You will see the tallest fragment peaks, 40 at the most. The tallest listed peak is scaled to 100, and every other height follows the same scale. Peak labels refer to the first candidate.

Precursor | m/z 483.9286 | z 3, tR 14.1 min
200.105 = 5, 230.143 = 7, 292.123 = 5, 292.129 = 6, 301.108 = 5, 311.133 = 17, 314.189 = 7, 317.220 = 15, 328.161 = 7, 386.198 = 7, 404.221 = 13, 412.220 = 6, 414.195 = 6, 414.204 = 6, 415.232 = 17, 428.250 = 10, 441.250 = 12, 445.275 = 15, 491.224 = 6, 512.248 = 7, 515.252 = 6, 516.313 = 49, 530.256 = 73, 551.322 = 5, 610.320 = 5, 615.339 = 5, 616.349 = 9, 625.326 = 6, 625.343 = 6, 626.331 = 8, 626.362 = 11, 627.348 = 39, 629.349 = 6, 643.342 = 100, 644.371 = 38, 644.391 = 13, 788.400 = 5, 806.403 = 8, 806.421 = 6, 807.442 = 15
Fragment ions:
b7	643.342
b6	530.256
y5	516.313
y6-NH3	627.348
y6	644.371
b5	415.232
y4	445.275
y7	807.442
y3	317.220
y7(2+)	404.221
y4-NH3	428.250
b8	806.403
b6-H2O	512.248
int(QAQ)	328.161
b7-H2O	625.326
int(YQAQ)	491.224
int(YQ)	292.129
b8-H2O	788.400
int(QA)	200.105
Candidates:
1) TKGGADLYQAQLKG 99%
PTMs: none; Theoretical neutral mass: 1448.7623 Da; Share of listed intensity explained: 73%; Bonds covered: 7 of 13; Protein: Semenoclotin (Q62216); Location: 362-375; Taxon: Mus musculus; Neutral mass: 1448.764 Da; Order not fixed by the main ion series: T1-A5, L12-G14

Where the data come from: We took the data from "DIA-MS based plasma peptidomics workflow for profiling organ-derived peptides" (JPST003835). The analysed material came from Mus musculus. Experimental condition: material: muscle; extract: endogenous peptide extract. Protease: none. Tandem mass spectra were obtained on timsTOF HT.